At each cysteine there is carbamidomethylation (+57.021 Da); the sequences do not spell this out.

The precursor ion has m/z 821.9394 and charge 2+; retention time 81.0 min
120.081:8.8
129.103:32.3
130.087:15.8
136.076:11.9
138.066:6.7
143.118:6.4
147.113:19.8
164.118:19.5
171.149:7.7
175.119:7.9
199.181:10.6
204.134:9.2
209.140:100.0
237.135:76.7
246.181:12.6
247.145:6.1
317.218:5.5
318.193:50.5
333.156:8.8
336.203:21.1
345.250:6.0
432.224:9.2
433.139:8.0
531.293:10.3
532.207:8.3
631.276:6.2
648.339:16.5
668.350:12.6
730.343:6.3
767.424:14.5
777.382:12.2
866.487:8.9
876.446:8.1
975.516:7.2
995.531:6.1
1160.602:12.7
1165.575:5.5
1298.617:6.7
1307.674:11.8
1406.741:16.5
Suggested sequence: HVVFGQVVSGMDVIR
Est. probability: 0.99
Mods: none
Precursor mass error: -1.1 ppm
Explained intensity: 62%
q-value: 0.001
Annotation:
120.081:8.8 "F immonium"
129.103:32.3 "unknown"
130.087:15.8 "unknown"
136.076:11.9 "unknown"
138.066:6.7 "unknown"
143.118:6.4 "unknown"
147.113:19.8 "unknown"
164.118:19.5 "unknown"
171.149:7.7 "unknown"
175.119:7.9 "y1"
199.181:10.6 "unknown"
204.134:9.2 "unknown"
209.140:100.0 "a2"
237.135:76.7 "b2"
246.181:12.6 "unknown"
247.145:6.1 "internal-VF"
317.218:5.5 "unknown"
318.193:50.5 "b3-H2O"
333.156:8.8 "internal-FGQ"
336.203:21.1 "b3"
345.250:6.0 "unknown"
432.224:9.2 "internal-VFGQ"
433.139:8.0 "unknown"
531.293:10.3 "unknown"
532.207:8.3 "unknown"
631.276:6.2 "unknown"
648.339:16.5 "unknown"
668.350:12.6 "b6"
730.343:6.3 "unknown"
767.424:14.5 "b7"
777.382:12.2 "y7"
866.487:8.9 "b8"
876.446:8.1 "y8"
975.516:7.2 "y9"
995.531:6.1 "unknown"
1160.602:12.7 "y11"
1165.575:5.5 "unknown"
1298.617:6.7 "unknown"
1307.674:11.8 "y12"
1406.741:16.5 "y13"

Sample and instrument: Conditions of this sample: organism: Pleuromamma xiphias; material: whole body (single copepod); setting: open ocean, subtropical Atlantic, plankton tow. Cleavage enzyme: trypsin. The instrument was Q Exactive, and the fragmentation method was HCD.